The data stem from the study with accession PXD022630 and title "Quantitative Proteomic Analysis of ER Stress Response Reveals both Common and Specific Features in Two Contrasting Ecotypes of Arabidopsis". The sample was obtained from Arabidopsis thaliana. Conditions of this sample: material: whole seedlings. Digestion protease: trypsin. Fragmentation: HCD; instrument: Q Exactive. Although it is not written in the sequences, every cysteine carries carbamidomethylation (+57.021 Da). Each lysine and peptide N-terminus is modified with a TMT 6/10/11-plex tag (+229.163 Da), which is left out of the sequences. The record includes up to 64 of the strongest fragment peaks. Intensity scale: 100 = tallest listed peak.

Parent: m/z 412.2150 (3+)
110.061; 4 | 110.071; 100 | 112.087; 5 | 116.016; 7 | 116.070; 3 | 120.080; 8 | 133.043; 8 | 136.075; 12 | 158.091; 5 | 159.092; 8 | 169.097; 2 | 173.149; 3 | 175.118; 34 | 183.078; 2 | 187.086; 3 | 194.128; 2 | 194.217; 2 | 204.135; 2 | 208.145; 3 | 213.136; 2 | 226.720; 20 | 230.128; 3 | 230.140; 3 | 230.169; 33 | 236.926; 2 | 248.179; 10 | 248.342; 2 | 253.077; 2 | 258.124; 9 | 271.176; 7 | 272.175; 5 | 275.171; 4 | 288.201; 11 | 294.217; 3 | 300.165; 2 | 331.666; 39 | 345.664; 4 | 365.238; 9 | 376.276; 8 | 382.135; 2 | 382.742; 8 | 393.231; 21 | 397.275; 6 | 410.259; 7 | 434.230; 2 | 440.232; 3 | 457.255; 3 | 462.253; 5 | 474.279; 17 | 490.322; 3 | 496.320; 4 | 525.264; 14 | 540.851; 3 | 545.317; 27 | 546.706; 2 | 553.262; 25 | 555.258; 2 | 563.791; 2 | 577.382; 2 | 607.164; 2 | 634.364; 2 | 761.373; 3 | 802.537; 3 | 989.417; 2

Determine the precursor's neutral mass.
1233.623 Da, from (m/z − 1.00728) × 3.

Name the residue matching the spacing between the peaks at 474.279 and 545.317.
The interval measures 71.038 and matches alanine (A), residue mass 71.037.

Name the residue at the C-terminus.
Arginine, written R.

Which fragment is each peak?
175.12 (y1); 288.20 (y2); 474.28 (y3); 545.32 (y4); 393.23 (b1); 553.26 (b2); 345.66 (b3++); 158.09 (y1-NH3); 271.18 (y2-NH3); 457.26 (y3-NH3); 365.24 (a1); 525.26 (a2); 230.13 (AW-CO internal); 258.12 (AW internal); 272.18 (WL-CO internal); 300.17 (WL internal); 110.07 (immonium H); 112.09 (immonium R-NH3); 133.04 (immonium C(cam)); 136.08 (immonium Y); 159.09 (immonium W); 230.17 (whole tag)

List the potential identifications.
YCHAWLR
Estimated confidence: 99%

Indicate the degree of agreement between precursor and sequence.
-3.9 ppm, based on a calculated m/z of 412.2166.

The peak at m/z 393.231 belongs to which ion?
Peak at m/z 393.231, assigned b1: the first residue (Y), charge 1+.